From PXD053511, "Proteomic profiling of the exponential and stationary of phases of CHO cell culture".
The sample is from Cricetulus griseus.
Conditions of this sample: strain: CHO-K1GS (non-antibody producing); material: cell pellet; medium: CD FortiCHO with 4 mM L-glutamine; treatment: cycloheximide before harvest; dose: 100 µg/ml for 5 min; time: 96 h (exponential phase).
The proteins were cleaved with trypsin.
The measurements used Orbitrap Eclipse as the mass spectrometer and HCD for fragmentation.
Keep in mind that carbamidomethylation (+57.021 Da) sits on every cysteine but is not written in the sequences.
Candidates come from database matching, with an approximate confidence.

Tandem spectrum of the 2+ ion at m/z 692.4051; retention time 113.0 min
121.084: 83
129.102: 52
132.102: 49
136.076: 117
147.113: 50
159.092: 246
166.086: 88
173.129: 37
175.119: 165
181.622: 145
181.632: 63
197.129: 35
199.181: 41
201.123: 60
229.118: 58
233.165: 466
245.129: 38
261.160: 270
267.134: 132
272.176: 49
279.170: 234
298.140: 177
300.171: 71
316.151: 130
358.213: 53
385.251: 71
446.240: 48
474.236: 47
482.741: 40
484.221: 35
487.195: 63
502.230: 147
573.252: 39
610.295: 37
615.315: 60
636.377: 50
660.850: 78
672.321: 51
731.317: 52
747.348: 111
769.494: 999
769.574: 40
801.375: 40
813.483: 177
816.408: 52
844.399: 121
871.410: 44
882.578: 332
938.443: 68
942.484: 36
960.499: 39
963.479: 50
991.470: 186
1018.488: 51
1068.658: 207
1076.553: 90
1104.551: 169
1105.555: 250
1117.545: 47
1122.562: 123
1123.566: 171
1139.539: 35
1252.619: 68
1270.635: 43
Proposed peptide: DSLWLPVLVVSR
Chance of being right: 0.90
Chemical formula: C65H106N16O17; Theoretical neutral mass: 1382.7922 Da; Precursor mass error: +2.5 ppm; Explained intensity: 36%; Bonds covered: 4 of 11; Stretches of unproven order: D1-L3, P6-S11
Fragment annotation:
m/z 175.119: y1
m/z 769.494: y7
m/z 385.251: y7++
m/z 882.578: y8
m/z 1068.658: y9
m/z 316.151: b3
m/z 502.230: b4
m/z 615.315: b5
m/z 298.140: b3-H2O
m/z 484.221: b4-H2O
m/z 474.236: a4
m/z 159.092: immonium W